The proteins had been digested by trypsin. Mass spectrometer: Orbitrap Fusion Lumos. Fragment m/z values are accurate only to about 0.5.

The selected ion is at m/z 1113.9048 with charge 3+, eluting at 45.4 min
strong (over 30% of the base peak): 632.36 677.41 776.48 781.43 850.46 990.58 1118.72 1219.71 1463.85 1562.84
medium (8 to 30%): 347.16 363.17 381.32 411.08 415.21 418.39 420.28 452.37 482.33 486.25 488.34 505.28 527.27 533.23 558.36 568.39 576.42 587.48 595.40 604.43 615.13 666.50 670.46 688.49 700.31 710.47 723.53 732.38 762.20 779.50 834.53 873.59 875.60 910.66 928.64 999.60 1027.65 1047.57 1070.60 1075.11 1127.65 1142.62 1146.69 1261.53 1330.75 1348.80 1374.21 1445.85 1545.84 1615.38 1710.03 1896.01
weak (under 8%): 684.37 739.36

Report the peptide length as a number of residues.
Number of residues: 32.

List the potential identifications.
AYQGLVFAPVVDALDAFVDETQDVVTGTATVK
Match confidence: very strong

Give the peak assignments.
347.16 is y3+, 363.17 is b3+, 418.39 is y4+, 420.28 is b4+, 505.28 is a5+, 533.23 is b5+, 558.36 is y6-H2O+, 576.42 is y6+, 604.43 is a6+, 632.36 is b6+, 677.41 is y7+, 732.38 is y14++, 776.48 is y8+, 779.50 is b7+, 850.46 is b8+, 875.60 is y9+, 990.58 is y10+, 1118.72 is y11+, 1127.65 is b11-H2O+, 1219.71 is y12+, 1330.75 is y13-H2O+, 1348.80 is y13+, 1445.85 is y14-H2O+, 1463.85 is y14+, 1545.84 is y15-NH3+, 1562.84 is y15+, 1710.03 is y16+, 1896.01 is y18+

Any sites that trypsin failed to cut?
The peptide contains none.

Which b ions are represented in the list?
b3, b4, b5, b6, b7 and b8.